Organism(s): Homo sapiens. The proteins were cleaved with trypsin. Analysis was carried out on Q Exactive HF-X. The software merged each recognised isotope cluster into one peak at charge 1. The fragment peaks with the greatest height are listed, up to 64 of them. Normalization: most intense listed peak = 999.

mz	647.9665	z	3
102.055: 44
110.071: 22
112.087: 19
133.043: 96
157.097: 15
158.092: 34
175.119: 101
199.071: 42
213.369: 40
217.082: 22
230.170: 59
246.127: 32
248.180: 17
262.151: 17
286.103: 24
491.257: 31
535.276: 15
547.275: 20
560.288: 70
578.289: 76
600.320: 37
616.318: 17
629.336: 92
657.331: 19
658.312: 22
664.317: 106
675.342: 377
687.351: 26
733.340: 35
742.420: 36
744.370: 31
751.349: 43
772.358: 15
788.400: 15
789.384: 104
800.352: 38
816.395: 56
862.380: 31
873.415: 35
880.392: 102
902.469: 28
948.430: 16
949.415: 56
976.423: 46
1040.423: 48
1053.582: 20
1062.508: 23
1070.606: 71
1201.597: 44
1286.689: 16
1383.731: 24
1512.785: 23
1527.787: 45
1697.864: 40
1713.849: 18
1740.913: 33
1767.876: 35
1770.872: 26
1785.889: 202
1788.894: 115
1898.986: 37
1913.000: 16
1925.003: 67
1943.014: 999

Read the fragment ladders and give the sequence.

For precursor m/z 647.9665 and charge 3+: neutral mass 1940.878 Da.

For the y series, read from the C-terminus and start from water plus a proton (19.018):
y1 175.119: +156.101 = R
y2 262.151: +87.032 = S
y4 491.257: +229.106 = a gap consistent with Q + T
y5 578.289: +87.032 = S
y6 675.342: +97.053 = P
y7 789.384: +114.042 = N
y8 902.469: +113.085 = L/I
y9 1062.508: +160.039 = C(+57.02)
From the last y ion up to MH+: 879.38 = a gap (residues unknown)

Take a proton (1.007) as the start and read the b series from the N-terminus:
b? 535.276: +534.269 = a gap (residues unknown)
b? 664.317: +129.041 = E
b? 751.349: +87.032 = S
b? 880.392: +129.043 = E
b? 1040.423: +160.031 = C(+57.02)

These singly charged ions give only part of the sequence: [534.269 Da]ESEC(cam)LNPS[229.106 Da]SR. Read L as L or I.

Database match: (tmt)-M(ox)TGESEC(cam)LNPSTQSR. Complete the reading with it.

(tmt)-M(ox)TG weighs 534.267, for the gap of 534.269.
TQ weighs 229.106, for the gap of 229.106.
Whole peptide: calculated 1940.877 Da, measured 1940.878.

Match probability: 99%
Annotation: 675.34 y6; 664.32 b4; 789.38 y7; 880.39 b6; 175.12 y1; 133.04 imm C(cam); 578.29 y5; 230.17 cleaved tag; 816.40 b6-CH4SO; 1040.42 b7; 976.42 b7-CH4SO; 102.06 imm E; 751.35 b5; 600.32 b4-CH4SO; 733.34 b5-H2O; 158.09 y1-NH3; 862.38 b6-H2O; 491.26 y4; 902.47 y8; 687.35 b5-CH4SO; 1062.51 y9; 658.31 y6-NH3; 112.09 imm R-NH3; 657.33 y6-H2O; 262.15 y2; 535.28 b3; 772.36 y7-NH3